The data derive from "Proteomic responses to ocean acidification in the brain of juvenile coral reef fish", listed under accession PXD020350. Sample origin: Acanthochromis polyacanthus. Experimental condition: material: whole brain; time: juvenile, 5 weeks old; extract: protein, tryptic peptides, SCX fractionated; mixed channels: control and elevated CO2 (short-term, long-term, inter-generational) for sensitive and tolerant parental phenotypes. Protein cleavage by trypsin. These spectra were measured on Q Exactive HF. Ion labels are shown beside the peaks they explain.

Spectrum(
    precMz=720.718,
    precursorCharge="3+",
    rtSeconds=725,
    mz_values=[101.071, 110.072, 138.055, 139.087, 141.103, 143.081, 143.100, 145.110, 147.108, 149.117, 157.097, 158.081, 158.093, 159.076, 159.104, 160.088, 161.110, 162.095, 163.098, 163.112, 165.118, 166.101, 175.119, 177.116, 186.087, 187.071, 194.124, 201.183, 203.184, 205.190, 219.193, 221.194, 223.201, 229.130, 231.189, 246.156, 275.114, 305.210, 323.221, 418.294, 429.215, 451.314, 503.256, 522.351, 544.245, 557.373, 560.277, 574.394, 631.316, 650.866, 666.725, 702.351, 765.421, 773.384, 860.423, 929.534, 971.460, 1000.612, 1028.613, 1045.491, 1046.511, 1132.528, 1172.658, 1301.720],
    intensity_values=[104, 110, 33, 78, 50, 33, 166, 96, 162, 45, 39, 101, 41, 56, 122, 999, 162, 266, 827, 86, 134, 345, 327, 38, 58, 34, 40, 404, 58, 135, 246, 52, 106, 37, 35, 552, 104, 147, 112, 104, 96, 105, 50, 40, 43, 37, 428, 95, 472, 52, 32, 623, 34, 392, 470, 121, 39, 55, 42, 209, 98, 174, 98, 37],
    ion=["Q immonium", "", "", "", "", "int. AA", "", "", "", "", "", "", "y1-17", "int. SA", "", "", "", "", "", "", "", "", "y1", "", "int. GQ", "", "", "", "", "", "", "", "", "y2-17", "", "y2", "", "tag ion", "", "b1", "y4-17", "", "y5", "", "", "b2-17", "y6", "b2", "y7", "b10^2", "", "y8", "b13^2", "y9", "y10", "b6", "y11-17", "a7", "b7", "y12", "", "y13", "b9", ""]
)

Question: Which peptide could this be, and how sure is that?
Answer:
  (itraq8)-LRPGSNVSGQSAAAGGAEAR (99%)

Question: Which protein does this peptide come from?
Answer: Arf-GAP with coiled-coil, ANK repeat and PH domain-containing protein (A0A3Q1EVN5), residues 579 to 598; it is shared, with other genes numbering 2.

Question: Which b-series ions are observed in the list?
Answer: b1, b2, b6, b7, b9, b10 and b13.

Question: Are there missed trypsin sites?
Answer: Zero missed sites.

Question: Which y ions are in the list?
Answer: y1, y2, y5, y6, y7, y8, y9, y10, y12 and y13.